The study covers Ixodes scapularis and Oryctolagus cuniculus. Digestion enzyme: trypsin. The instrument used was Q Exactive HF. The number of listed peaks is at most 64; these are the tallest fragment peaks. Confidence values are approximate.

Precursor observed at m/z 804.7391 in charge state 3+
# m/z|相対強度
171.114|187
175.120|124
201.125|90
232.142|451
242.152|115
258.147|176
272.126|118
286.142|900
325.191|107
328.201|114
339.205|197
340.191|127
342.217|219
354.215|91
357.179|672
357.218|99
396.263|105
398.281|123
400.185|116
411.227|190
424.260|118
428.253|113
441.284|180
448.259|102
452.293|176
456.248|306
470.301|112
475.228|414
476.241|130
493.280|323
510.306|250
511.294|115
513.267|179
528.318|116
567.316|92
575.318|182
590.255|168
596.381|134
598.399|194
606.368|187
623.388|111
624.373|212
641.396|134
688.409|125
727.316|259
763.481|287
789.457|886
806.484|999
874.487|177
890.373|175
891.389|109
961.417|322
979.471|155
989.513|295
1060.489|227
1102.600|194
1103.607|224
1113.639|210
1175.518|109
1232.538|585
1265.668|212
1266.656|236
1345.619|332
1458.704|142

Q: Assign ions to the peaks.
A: b3 = 286.142, b4 = 357.179, y12 = 1232.538, y2 = 232.142, y5 = 475.228, y13 = 1345.619, y9 = 961.417, b5 = 456.248, y7 = 727.316, y10 = 1060.489, a3 = 258.147, y8 = 890.373, y6 = 590.255, y14 = 1458.704, y1 = 175.120, AEA internal = 272.126, GLA internal = 242.152, a5 = 428.253, y11 = 1175.518

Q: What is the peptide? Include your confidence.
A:
* DGLAVVGAEAALLGDVAYHDGADGR - near certain

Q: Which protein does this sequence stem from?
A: Putative cytoskeletal protein adducin (A0A4D5RRW6, Ixodes scapularis), residues 195 to 219; number of other genes with the same peptide: 2.

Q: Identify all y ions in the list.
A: y1, y2, y5, y6, y7, y8, y9, y10, y11, y12, y13 and y14.